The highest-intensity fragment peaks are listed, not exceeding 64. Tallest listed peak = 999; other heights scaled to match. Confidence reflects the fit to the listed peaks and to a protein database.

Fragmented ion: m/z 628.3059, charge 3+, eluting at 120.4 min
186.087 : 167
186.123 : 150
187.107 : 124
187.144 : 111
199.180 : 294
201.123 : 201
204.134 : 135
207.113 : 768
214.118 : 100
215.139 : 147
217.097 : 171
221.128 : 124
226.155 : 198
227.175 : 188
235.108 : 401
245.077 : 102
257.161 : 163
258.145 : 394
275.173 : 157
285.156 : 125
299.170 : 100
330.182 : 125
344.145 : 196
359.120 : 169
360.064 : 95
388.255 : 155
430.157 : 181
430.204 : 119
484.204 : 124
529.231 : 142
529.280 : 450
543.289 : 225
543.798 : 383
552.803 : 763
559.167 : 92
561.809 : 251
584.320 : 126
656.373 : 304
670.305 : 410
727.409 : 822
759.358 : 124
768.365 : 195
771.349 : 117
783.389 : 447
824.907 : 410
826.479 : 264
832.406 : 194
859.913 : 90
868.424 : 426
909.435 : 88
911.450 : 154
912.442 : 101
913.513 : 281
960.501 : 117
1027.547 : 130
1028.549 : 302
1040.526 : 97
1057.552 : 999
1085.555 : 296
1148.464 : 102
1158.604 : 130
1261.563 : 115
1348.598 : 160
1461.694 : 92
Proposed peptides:
1. FSLDDFTPKDEAEIQK 99%
Molecular formula: C84H127N19O30
Protein: Biopolymer transporter ExbD (CT1584, Q8KC42)
Protein positions: 156-171
Residues the ladder does not order: D4-F6, D10-E13, Q15-K16
Fragment annotation:
186.087 : 167 (?)
186.123 : 150 (?)
187.107 : 124 (?)
187.144 : 111 (?)
199.180 : 294 (?)
201.123 : 201 (?)
204.134 : 135 (?)
207.113 : 768 (a2)
214.118 : 100 (?)
215.139 : 147 (?)
217.097 : 171 (b2-H2O)
221.128 : 124 (?)
226.155 : 198 (?)
227.175 : 188 (?)
235.108 : 401 (b2)
245.077 : 102 (?)
257.161 : 163 (y2-H2O)
258.145 : 394 (y2-NH3)
275.173 : 157 (y2)
285.156 : 125 (?)
299.170 : 100 (?)
330.182 : 125 (b3-H2O)
344.145 : 196 (internal-LDD)
359.120 : 169 (?)
360.064 : 95 (?)
388.255 : 155 (y3)
430.157 : 181 (?)
430.204 : 119 (?)
484.204 : 124 (?)
529.231 : 142 (?)
529.280 : 450 (y9 2+)
543.289 : 225 (?)
543.798 : 383 (?)
552.803 : 763 (?)
559.167 : 92 (?)
561.809 : 251 (?)
584.320 : 126 (?)
656.373 : 304 (?)
670.305 : 410 (internal-PKDEAE)
727.409 : 822 (?)
759.358 : 124 (y13-H2O 2+)
768.365 : 195 (y13 2+)
771.349 : 117 (?)
783.389 : 447 (?)
824.907 : 410 (y14 2+)
826.479 : 264 (?)
832.406 : 194 (y7)
859.913 : 90 (?)
868.424 : 426 (y15 2+)
909.435 : 88 (?)
911.450 : 154 (?)
912.442 : 101 (?)
913.513 : 281 (?)
960.501 : 117 (y8)
1027.547 : 130 (?)
1028.549 : 302 (?)
1040.526 : 97 (y9-NH3)
1057.552 : 999 (y9)
1085.555 : 296 (?)
1148.464 : 102 (?)
1158.604 : 130 (y10)
1261.563 : 115 (?)
1348.598 : 160 (b12-H2O)
1461.694 : 92 (?)

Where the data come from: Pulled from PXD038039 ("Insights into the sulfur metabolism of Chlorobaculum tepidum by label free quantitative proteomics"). The sample was taken from Chlorobaculum tepidum TLS. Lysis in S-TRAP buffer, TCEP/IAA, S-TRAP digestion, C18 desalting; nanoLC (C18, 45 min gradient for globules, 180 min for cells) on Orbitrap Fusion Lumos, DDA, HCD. Experimental condition: material: whole cell lysate; time: 40 hours post incubation. Proteolytic enzyme: trypsin. The method of fragmentation was HCD.